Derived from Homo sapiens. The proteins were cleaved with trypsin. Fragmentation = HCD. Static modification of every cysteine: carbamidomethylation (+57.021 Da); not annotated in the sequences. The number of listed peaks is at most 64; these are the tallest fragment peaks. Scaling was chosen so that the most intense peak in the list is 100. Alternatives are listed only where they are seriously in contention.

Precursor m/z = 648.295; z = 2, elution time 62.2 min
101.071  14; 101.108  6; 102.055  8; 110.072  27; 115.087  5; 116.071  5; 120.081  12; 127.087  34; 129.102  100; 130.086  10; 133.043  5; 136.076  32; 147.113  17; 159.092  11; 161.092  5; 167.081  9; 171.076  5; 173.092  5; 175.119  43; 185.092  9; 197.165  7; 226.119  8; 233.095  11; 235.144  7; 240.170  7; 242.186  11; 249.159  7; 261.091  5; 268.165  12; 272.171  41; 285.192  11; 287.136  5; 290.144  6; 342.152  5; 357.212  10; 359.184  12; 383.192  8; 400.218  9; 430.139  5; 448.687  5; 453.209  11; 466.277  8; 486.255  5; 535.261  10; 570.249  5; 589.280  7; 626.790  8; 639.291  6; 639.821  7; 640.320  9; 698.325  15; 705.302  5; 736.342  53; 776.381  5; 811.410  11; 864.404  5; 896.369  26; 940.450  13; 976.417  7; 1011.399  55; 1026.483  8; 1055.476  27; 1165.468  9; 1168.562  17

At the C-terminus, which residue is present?
That is arginine (R).

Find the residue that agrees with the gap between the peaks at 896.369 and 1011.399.
Gap 115.030: aspartate (D), residue mass 115.027.

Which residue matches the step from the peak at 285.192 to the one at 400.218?
Gap of 115.026 observed, consistent with residue mass 115.027 for aspartate (D).

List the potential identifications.
(carb)-IKDCPWYDR
Posterior probability: 0.99
Other contenders: none found

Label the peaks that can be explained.
101.108 [Imm-K] | 129.102 [a1] | 133.043 [Imm-C(cam)] | 136.076 [Imm-Y] | 159.092 [Imm-W] | 175.119 [y1] | 268.165 [b2-17] | 285.192 [b2] | 290.144 [y2] | 383.192 [b3-17] | 400.218 [b3] | 448.687 [y6^2+] | 453.209 [y3] | 570.249 [y8^2+] | 639.291 [y4] | 736.342 [y5] | 896.369 [y6] | 1011.399 [y7]

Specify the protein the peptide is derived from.
Cleavage and polyadenylation specificity factor subunit 4 (CPSF4, O95639), residues 121 to 129.

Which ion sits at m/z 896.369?
The peak at m/z 896.369 is y6: the last 6 residues (CPWYDR), charge 1+.